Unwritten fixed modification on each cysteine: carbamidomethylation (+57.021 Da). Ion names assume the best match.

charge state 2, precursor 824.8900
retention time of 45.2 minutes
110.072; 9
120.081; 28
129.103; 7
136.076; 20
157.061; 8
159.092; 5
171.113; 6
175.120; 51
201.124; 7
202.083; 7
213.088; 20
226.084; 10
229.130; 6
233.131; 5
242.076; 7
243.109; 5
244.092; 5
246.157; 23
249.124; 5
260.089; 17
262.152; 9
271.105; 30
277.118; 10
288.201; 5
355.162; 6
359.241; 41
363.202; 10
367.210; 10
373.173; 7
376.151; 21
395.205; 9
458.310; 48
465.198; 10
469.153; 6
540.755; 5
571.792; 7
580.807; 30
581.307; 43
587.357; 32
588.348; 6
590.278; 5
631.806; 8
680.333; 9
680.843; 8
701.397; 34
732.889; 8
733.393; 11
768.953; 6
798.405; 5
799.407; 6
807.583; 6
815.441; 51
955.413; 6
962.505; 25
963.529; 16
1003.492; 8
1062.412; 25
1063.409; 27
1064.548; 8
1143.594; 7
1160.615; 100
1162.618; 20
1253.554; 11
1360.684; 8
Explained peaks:
y1: 175.120
y2: 246.157
y3: 359.241
y4: 458.310
y5: 587.357
y6: 701.397
y7: 815.441
y8: 962.505
y10: 1160.615
y10^2: 580.807
y2-17: 229.130
y7-17: 798.405
y10-17: 1143.594
internal NE-18: 226.084
internal NE: 244.092
internal TF: 249.124
imm(F): 120.081
Candidate: GSSPCPTFNNEVLAR 99%
Elemental formula: C69H109N21O24S | Precursor error: -1.2 ppm | Protein: TLD domain-containing protein 2 (TLDC2, A0PJX2) | Residues: 186-200 | Order not shown by the fragments: G1-C5, P6-T7

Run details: Origin (species): Homo sapiens. These are HCD spectra.